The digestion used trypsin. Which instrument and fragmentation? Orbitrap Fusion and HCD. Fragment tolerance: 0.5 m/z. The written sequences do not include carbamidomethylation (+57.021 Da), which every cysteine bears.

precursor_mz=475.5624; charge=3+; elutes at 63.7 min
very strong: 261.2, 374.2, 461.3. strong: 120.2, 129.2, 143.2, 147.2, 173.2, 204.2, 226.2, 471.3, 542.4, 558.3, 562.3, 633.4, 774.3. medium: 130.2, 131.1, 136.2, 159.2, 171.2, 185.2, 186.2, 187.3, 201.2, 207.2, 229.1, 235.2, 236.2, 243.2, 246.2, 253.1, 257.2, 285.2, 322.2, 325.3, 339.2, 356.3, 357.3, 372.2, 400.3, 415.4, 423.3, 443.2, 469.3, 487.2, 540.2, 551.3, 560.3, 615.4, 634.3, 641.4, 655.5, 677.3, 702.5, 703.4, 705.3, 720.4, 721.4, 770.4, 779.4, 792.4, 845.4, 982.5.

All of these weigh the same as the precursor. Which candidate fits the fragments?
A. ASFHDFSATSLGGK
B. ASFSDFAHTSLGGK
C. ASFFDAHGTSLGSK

A, ASFHDFSATSLGGK. Matches among the b and y ions: 18 for A, 14 for B and 8 for C.

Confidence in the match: 99%
Interpreted peaks: 120.2 = immonium F, 129.2 = y1-H2O, 147.2 = y1, 159.2 = b2, 204.2 = y2, 243.2 = y3-H2O, 261.2 = y3, 356.3 = y4-H2O, 357.3 = y4-NH3, 374.2 = y4, 423.3 = b8-H2O++ or y12+++, 443.2 = b4, 461.3 = y5, 540.2 = b5-H2O, 558.3 = b5, 560.3 = y11++, 562.3 = y6, 615.4 = y7-H2O, 633.4 = y7, 634.3 = y7 iso1, 677.3 = y13++ or a6, 702.5 = y8-H2O, 703.4 = y8-NH3, 705.3 = b6, 720.4 = y8, 774.3 = b7-H2O, 792.4 = b7, 845.4 = b8-H2O, 982.5 = y10